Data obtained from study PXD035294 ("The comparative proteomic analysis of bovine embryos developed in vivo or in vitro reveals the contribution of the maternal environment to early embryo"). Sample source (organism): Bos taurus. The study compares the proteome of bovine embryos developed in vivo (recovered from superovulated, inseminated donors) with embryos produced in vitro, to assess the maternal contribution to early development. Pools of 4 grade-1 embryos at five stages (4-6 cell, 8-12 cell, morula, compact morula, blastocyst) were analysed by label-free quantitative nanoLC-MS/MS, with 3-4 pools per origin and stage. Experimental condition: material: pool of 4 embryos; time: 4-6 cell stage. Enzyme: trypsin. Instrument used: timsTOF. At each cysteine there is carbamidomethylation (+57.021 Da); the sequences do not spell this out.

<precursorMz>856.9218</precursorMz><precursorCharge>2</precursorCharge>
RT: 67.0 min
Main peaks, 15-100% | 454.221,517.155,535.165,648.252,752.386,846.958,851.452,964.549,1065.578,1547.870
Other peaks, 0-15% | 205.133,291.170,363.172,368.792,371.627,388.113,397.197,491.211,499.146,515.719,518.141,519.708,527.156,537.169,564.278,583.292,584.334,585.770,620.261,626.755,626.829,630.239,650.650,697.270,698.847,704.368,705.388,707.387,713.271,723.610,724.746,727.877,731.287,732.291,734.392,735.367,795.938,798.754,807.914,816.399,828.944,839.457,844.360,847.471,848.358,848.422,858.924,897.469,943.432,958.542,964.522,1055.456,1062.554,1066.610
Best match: EEM[+15.9949]ELTLVGLQYSGK
ID confidence: confident, 99%
Modifications: oxidation on M3
Elemental formula: C74H121N17O27S
Calculated monoisotopic mass: 1711.8339 Da
Error: -2.8 ppm
Backbone bonds with an ion: 8 of 14
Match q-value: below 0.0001
Observed mass: 1711.829 Da
Fragment assignments: y3 at 291.170, b3-18 at 388.113, y4 at 454.221, internal M[+15.9949]ELT at 491.211, b4-18 at 517.155, b4 at 535.165, y5-18 at 564.278, b5-18 at 630.239, b5 at 648.252, y13^2+ at 727.877, b6-18 at 731.287, y7-18 at 734.392, y7-17 at 735.367, y7 at 752.386, b7-18 at 844.360, p-17^2+ at 848.422, y8 at 851.452, b8-18 at 943.432, y9 at 964.549, y10 at 1065.578